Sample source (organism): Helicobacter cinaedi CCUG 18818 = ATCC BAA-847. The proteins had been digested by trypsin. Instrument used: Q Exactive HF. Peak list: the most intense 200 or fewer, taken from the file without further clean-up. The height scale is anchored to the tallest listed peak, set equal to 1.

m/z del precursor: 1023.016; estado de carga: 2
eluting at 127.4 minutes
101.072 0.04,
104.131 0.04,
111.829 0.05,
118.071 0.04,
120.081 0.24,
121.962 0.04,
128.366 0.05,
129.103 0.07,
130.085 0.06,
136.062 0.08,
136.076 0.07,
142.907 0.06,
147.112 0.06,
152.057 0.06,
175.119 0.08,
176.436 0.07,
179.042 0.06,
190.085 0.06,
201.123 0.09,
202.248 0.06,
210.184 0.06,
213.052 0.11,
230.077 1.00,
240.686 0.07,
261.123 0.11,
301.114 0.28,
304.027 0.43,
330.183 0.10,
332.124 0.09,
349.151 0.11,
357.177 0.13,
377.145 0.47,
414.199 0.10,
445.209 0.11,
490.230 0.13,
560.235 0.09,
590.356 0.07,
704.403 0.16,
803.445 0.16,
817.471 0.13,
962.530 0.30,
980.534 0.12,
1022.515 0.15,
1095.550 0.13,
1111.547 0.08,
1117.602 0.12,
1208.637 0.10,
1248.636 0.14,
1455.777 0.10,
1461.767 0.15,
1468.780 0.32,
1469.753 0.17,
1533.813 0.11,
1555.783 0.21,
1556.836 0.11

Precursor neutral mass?
2044.017 Da, where the mass equals 2 times (m/z − 1.00728).

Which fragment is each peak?
101.072 (imm. Q), 120.081 (imm. F), 129.103 (y1-H2O), 130.085 (y1-NH3), 136.076 (imm. Y), 147.112 (y1), 201.123 (int(LS)), 213.052 (b2-NH3), 230.077 (b2), 261.123 (int(PY)), 349.151 (a3), 377.145 (b3), 490.230 (b4), 560.235 (b5-NH3), 590.356 (y5), 704.403 (y6), 817.471 (y7), 962.530 (y8-H2O), 980.534 (y8), 1095.550 (y9), 1208.637 (y10), 1468.780 (y12), 1555.783 (y13)

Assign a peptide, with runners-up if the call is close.
DNFLSPYLDYLNTLTQK, confident, 99%

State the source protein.
Uncharacterized protein (HCBAA847_1439, A0AAI8QHD8), residues 328 to 344.

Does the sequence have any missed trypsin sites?
Count: 0.